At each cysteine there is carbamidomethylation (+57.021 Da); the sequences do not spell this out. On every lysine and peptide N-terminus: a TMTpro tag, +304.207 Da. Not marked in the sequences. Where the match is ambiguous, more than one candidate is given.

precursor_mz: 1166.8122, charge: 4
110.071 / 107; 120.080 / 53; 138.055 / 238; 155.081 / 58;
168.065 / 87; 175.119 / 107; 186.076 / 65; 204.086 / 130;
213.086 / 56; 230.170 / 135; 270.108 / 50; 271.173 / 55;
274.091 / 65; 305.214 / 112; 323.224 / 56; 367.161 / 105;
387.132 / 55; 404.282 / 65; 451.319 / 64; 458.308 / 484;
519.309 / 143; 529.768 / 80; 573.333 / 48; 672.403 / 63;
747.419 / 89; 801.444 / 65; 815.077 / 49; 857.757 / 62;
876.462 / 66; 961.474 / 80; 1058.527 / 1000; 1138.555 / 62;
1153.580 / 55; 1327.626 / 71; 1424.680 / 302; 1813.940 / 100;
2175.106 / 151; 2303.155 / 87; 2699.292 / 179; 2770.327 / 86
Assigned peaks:
1058.527: y9
458.308: y4
1424.680: y13
2699.292: b17
2175.106: b13
519.309: b2
305.214: intact tag
175.119: y1
110.071: immonium H
367.161: internal-PGPD
1813.940: b10
747.419: b4
2770.327: b18
529.768: y9(2+)
961.474: y8
1327.626: y12
876.462: b5
404.282: b1
801.444: y7
672.403: y6
1138.555: b7
155.081: internal-PG
213.086: internal-PD
387.132: internal-PCE
271.173: y2-17
120.080: immonium F
270.108: internal-GPD
573.333: y5
Best candidate: VDIDEFDENKFVDEHEEAAAAAGEPGPDPCEVDGLLR, probability 99%
Mods: only the fixed ones; Chemical formula: C189[13C]14H309N47[15N]4O72S; Calculated mass: 4663.2157 Da; Matched intensity: 78%; Bonds covered: 18 of 36

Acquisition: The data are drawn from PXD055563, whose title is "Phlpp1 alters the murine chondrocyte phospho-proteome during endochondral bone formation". Taxon: Mus musculus. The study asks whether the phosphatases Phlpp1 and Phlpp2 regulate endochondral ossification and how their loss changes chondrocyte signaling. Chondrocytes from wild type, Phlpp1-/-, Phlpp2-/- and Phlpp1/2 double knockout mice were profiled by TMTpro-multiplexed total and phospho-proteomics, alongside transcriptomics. Digestion was done with trypsin. The instrument in this experiment was Orbitrap Fusion Lumos.